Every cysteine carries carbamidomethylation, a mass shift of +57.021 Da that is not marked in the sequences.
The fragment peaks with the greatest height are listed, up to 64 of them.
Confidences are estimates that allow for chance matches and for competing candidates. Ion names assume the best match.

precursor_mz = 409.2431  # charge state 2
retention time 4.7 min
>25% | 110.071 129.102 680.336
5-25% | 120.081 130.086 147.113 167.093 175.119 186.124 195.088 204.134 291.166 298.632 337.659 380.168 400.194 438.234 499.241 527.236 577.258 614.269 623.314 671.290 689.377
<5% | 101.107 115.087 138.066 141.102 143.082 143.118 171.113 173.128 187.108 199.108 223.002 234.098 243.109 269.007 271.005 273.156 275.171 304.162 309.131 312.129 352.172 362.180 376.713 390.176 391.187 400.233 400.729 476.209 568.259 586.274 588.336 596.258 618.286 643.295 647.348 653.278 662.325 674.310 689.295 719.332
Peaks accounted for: 147.113 [y1 +K] | 204.134 [y2 +G] | 275.171 [y3 +A] | 588.336 [y6 +AEL] | 689.377 [y7 +T] | 129.102 [y1-H2O] | 130.086 [y1-NH3] | 186.124 [y2-H2O] | 187.108 [y2-NH3] | 101.107 [a1] | 400.233 [p-H2O^2] | 400.729 [p-NH3^2]
Putative peptide: KTAELAGK (confidence 0.99)
Error: +1.4 ppm
Intensity explained: 24%
Order not shown by the fragments: A3-L5
Probably co-isolated: HGGGAFSGK [z=2] - 195.088 [b2] | 291.166 [y3] | 309.131 [b4] | 380.168 [b5] | 438.234 [y4] | 527.236 [b6] | 614.269 [b7] | 623.314 [y7] | 671.290 [b8] | 680.336 [y8]

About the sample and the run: Digestion enzyme: trypsin. Instrument and fragmentation method: Orbitrap Exploris 480, HCD.